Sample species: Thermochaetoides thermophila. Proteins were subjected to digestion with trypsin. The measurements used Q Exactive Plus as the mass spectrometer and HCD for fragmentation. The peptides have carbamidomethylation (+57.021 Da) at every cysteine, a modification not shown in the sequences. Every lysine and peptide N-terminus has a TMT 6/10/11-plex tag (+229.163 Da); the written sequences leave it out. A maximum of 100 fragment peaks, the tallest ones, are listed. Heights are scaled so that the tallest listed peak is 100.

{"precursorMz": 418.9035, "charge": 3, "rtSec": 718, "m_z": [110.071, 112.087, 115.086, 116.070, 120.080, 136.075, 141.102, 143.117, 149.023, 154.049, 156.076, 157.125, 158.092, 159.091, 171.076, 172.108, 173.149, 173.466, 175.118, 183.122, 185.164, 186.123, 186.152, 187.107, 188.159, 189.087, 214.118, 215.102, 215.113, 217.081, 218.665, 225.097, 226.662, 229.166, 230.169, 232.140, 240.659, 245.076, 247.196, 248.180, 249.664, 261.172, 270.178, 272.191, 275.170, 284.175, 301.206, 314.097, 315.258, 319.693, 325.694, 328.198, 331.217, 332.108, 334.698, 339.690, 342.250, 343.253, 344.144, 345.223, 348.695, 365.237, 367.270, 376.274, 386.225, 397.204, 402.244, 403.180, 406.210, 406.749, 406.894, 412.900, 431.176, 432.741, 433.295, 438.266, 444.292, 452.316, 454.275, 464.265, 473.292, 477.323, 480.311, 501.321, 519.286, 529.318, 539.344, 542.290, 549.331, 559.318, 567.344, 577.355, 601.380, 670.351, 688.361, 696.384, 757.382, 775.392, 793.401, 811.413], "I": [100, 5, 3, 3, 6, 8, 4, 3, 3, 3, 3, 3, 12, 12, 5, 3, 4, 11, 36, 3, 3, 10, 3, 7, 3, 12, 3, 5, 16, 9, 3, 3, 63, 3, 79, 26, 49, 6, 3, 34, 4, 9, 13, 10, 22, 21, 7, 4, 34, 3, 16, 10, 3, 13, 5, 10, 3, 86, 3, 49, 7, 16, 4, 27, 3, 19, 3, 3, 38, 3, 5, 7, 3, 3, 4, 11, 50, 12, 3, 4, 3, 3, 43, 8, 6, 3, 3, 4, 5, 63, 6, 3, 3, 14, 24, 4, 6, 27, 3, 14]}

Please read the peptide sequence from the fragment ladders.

Neutral mass 1253.689 Da (precursor m/z 418.9035, 3+).

y ions in order from the C-terminus, measured from water plus a proton (19.018):
y1 175.118: +156.100 = R
y2 232.140: +57.022 = G
y3 345.223: +113.083 = L/I
y4 444.292: +99.069 = V
y5 559.318: +115.026 = D
y6 688.361: +129.043 = E
y7 775.392: +87.031 = S
Whole peptide (MH+) minus the last y ion: 479.30 = a gap consistent with H + L/I, after taking off the terminal +229.16

The b ions, taken from the N-terminus, build up from a proton (1.007):
b1 343.253: +342.246 = L/I with the terminal +229.16
b2 480.311: +137.058 = H
b3 567.344: +87.033 = S
b4 696.384: +129.040 = E
b5 811.413: +115.029 = D

With a calculated mass of 1253.693 Da, IHSEDVIGR is the matched peptide. These steps cannot tell L from I.

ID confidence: 99%
Peak assignments:
110.071 H immonium
112.087 R-NH3 immonium
158.092 y1-NH3
175.118 y1
187.107 int. DV-CO
189.087 int. SE-CO
215.102 int. DV
215.113 y2-NH3
217.081 int. SE
225.097 int. HS
230.169 tag ion
232.140 y2
240.659 b2^2
245.076 int. ED
270.178 int. VIG
275.170 b3-H2O^2
284.175 b3^2
314.097 int. SED-H2O
315.258 a1
328.198 y3-NH3
332.108 int. SED
339.690 b4-H2O^2
343.253 b1
344.144 int. EDV
345.223 y3
348.695 b4^2
397.204 b5-H2O^2
406.210 b5^2
412.900 parent-H2O^3
431.176 int. SEDV
444.292 y4
452.316 a2
480.311 b2
539.344 a3
542.290 y5-NH3
549.331 b3-H2O
559.318 y5
567.344 b3
670.351 y6-H2O
688.361 y6
696.384 b4
757.382 y7-H2O
775.392 y7
793.401 b5-H2O
811.413 b5